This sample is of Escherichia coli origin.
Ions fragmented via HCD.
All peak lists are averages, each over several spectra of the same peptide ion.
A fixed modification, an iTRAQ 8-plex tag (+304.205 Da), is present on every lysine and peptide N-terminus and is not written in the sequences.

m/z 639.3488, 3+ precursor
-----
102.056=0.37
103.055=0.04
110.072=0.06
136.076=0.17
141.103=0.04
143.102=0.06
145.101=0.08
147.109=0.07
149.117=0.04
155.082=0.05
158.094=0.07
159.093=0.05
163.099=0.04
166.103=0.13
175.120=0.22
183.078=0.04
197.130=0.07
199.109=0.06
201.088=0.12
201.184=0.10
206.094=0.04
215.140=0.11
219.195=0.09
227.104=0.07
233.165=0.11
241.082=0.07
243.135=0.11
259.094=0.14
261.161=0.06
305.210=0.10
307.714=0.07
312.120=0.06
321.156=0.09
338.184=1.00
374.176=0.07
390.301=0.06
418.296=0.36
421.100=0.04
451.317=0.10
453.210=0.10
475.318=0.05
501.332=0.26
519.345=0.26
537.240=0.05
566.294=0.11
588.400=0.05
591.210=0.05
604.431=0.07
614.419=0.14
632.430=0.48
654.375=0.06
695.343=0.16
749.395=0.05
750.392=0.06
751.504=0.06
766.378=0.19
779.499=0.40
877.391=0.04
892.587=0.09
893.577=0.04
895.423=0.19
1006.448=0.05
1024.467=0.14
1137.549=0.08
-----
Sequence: ITLFLEEAELDYR - 99%
Explained intensity: 78% | Bonds covered: 12 of 12 | Species: Escherichia coli | Stretches of unproven order: none
Assignments: 102.056 is imm E | 136.076 is imm Y | 158.094 is y1-NH3 | 175.120 is y1 | 183.078 is internal-EA-H2O | 197.130 is internal-TL-H2O | 201.088 is internal-EA | 215.140 is internal-TL | 227.104 is y3^2+ | 233.165 is internal-LF-CO | 241.082 is internal-EE-H2O | 243.135 is internal-LE | 259.094 is internal-EE | 261.161 is internal-LF | 305.210 is intact tag | 321.156 is y2-NH3 | 338.184 is y2 | 390.301 is a1 | 418.296 is b1 | 453.210 is y3 | 501.332 is b2-H2O | 519.345 is b2 | 566.294 is y4 | 604.431 is a3 | 614.419 is b3-H2O | 632.430 is b3 | 695.343 is y5 | 751.504 is a4 | 766.378 is y6 | 779.499 is b4 | 892.587 is b5 | 893.577 is b5 13C | 895.423 is y7 | 1006.448 is y8-H2O | 1024.467 is y8 | 1137.549 is y9